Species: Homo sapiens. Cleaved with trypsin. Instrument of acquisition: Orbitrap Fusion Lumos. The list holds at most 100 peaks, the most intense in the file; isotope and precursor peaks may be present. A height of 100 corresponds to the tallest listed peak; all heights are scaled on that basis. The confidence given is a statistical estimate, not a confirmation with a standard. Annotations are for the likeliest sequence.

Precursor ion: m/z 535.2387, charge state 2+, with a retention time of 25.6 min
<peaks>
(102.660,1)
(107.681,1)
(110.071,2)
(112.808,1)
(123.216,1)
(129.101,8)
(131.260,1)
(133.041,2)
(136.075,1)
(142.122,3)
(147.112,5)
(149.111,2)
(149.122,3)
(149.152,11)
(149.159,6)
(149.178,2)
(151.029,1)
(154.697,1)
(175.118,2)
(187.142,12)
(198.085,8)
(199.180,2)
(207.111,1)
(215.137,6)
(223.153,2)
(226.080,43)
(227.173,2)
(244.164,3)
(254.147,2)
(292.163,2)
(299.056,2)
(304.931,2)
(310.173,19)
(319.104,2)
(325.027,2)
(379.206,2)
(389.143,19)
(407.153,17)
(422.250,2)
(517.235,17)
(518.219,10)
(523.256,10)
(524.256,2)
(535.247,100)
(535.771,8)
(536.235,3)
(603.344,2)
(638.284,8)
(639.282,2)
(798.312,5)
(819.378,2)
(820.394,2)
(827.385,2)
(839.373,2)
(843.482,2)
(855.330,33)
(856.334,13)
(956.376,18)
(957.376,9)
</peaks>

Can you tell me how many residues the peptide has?
It has 10 residues.

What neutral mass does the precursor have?
1068.463 Da, from (m/z − 1.00728) × 2.

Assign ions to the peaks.
175.118  y1
379.206  y3
523.256  y5
638.284  y6
798.312  y7
855.330  y8
956.376  y9
215.137  b2
254.147  b3-H2O
187.142  a2
244.164  a3
319.104  internal TGC(+57.02)
407.153  internal DSGF
133.041  Imm-C(cam)
524.256  y5 isotope
639.282  y6 isotope
856.334  y8 isotope
957.376  y9 isotope

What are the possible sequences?
ITGC(+57.02)DSGFGR
Probability correct: 99%
Next best: -